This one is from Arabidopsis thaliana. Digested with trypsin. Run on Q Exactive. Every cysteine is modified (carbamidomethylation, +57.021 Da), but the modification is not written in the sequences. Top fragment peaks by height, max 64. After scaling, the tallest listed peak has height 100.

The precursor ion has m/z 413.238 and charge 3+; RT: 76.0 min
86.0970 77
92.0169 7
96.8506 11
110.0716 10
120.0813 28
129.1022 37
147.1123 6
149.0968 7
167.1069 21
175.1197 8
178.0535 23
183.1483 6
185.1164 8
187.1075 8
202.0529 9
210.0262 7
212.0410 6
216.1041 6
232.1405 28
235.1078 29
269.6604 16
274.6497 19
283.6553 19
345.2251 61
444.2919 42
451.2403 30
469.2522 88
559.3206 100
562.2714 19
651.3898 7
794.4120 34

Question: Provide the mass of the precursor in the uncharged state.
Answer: 1236.692 Da; that is (m/z − 1.00728) times 3.

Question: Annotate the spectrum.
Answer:
| m/z | ion |
|---|---|
| 175.1197 | y1 |
| 232.1405 | y2 |
| 345.2251 | y3 |
| 444.2919 | y4 |
| 559.3206 | y5 |
| 469.2522 | b5 |
| 283.6553 | b6++ |
| 794.4120 | b8 |
| 451.2403 | b5-H2O |
| 274.6497 | b6-H2O++ |
| 86.0970 | imm L/I |

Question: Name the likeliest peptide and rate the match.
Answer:
* GARPSPIDVLGR [firm]

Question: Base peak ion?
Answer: m/z 559.3206 is assigned as y5, that is, the last 5 residues (DVLGR), charge 1+.